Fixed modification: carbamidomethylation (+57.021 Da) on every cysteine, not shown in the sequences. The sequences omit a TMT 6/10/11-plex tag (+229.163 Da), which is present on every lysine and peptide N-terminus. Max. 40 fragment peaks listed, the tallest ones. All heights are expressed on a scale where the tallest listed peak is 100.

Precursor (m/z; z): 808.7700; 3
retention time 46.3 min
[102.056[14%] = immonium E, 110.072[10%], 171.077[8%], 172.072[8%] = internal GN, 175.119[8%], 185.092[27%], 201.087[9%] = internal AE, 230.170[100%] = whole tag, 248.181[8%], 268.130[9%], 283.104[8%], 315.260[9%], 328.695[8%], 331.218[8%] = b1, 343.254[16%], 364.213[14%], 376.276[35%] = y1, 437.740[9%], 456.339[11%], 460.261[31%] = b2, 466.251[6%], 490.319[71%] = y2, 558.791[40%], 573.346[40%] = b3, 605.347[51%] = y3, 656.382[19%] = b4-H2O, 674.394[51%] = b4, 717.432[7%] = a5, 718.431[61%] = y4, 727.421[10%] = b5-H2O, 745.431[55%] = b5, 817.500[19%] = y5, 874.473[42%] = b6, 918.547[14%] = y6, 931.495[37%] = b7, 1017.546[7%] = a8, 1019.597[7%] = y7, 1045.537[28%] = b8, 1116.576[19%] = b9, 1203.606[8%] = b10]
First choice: TEITAEGNASTTTTVIDNK (99%)
Molecular formula: C96[13C]8H176N24[15N]2O39
Theoretical neutral mass: 2423.2797 Da
Intensity explained: 80%
Bond coverage: 17 of 18
From protein: Triadin (Trdn, E9Q9K5)
Position in protein: 2-20
Organism: Mus musculus
Stretches of unproven order: none

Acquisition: The sample material stems from Mus musculus. Sample conditions: material: skeletal muscle. The sample was digested using trypsin. The experiment used Q Exactive HF as its mass spectrometer.